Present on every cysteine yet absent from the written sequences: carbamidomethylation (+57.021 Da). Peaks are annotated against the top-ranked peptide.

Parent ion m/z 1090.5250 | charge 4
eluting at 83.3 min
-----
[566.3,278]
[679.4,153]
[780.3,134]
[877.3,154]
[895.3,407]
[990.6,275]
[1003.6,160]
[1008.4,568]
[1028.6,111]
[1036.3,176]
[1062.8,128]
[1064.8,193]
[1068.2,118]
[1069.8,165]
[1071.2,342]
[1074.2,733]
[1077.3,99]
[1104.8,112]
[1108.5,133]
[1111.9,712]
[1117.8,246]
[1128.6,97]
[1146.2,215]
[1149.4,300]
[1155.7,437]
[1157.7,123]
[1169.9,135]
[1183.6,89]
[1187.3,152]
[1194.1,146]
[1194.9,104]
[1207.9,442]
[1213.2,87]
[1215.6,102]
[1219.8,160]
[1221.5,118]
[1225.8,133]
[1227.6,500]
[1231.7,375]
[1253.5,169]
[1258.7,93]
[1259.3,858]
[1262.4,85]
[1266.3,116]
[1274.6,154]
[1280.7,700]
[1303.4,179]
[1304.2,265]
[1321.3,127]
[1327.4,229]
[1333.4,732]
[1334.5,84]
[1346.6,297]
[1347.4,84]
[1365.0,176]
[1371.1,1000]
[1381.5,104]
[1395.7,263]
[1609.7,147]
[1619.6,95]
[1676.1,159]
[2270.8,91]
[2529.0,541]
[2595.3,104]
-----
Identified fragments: 566.3 = y4 | 679.4 = y5 | 780.3 = y6 | 877.3 = y7-H2O | 895.3 = y7 | 1003.6 = b28+++ | 1008.4 = y8 | 1036.3 = b10 | 1071.2 = y28+++ | 1074.2 = b21++ or b30-H2O+++ | 1108.5 = y29+++ | 1117.8 = b31+++ | 1146.2 = y30+++ | 1149.4 = b11 | 1155.7 = b32+++ | 1169.9 = y31+++ | 1194.1 = b33+++ | 1207.9 = y32+++ | 1227.6 = b34+++ | 1231.7 = y33+++ | 1280.7 = y34+++ | 1333.4 = y36+++ | 1371.1 = y37+++ | 1395.7 = b38+++ | 1619.6 = b30++ | 1676.1 = b31++
Suggested sequence: TFISAFANALINSQGINEGAKDDVRDMEETILDTLDEM[Oxidation]R (99%)
Modifications: oxidation on M38
Calculated mass: 4358.0682 Da
Precursor mass error: +0.6 ppm
Matched intensity: 56%
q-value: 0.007
Protein match: Major ampullate spidroin 3C variant 1 (MaSp3C1, A0A8X6USJ2)
Organism: Nephila pilipes
Order taken from the database: T1-F2, S4-A5, N12-E28, E29-T30, D36-M38

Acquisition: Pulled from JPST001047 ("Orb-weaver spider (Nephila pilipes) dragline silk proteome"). The sample was obtained from Nephila pilipes. The digestion used trypsin. Run on LTQ Orbitrap. Low-resolution MS/MS; allow 0.5 m/z on fragment masses.